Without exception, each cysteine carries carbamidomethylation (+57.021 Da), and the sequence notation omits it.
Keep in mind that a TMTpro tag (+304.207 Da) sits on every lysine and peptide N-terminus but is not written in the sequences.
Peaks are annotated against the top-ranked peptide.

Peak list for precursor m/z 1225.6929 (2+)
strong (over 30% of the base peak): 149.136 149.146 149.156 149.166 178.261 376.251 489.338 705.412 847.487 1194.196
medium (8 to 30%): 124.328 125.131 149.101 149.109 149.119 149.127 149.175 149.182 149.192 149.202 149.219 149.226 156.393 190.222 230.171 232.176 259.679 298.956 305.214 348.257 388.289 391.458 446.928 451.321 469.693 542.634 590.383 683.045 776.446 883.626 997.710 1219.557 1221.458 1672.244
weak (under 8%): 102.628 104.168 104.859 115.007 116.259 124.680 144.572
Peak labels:
376.251 → b1
705.412 → b4
847.487 → b6
489.338 → b2
776.446 → b5
883.626 → y2
305.214 → cleaved tag
451.321 → y1
590.383 → b3
348.257 → a1
Ranked matches:
1. AITDAAMM[+15.9949]AEELKK (0.55)
2. AITDAAM[+15.9949]MAEELKK (0.45)
The doubt is over which residue is modified.

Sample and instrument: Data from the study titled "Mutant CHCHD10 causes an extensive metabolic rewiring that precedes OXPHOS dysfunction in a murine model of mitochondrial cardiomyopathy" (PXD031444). The specimen is from Mus musculus. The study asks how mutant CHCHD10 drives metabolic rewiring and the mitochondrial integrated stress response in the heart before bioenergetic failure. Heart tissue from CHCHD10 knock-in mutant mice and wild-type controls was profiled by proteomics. Sample details: material: heart. Digestion enzyme: trypsin. Run on Orbitrap Fusion Lumos, fragmented with HCD.